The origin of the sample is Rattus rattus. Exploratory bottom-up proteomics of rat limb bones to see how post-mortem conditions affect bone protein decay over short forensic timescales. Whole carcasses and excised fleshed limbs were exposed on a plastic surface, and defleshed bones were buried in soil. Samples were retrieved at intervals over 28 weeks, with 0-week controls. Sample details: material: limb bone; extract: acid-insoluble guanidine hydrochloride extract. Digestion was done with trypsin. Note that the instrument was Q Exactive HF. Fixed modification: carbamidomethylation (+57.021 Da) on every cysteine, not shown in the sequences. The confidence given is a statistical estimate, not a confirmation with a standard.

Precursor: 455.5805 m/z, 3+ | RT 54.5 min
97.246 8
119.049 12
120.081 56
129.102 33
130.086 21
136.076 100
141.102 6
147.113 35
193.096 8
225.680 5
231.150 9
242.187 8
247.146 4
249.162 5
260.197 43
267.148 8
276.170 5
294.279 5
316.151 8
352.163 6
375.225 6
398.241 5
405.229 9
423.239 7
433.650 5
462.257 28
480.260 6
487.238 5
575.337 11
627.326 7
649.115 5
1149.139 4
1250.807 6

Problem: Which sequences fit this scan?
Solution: KFFFGYISDLK
Conf.: 99%

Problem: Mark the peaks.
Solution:
| m/z | ion |
|---|---|
| 120.081 | F immonium |
| 129.102 | y1-H2O |
| 130.086 | y1-NH3 |
| 136.076 | Y immonium |
| 147.113 | y1 |
| 242.187 | y2-H2O |
| 260.197 | y2 |
| 276.170 | b2 |
| 316.151 | internal ISD |
| 352.163 | internal FFG |
| 375.225 | y3 |
| 405.229 | b3-H2O |
| 423.239 | b3 |
| 462.257 | y4 |
| 487.238 | b8-NH3++ |
| 575.337 | y5 |
| 627.326 | b5 |

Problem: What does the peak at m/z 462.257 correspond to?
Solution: m/z 462.257 corresponds to y4, i.e. the last 4 residues (SDLK), charge 1+.

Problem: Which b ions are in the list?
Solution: b2, b3 and b5.

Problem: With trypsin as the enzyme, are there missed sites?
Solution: The sequence shows 1: after K1.

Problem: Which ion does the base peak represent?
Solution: mz=136.076; ion=Y immonium; description=the immonium ion of tyrosine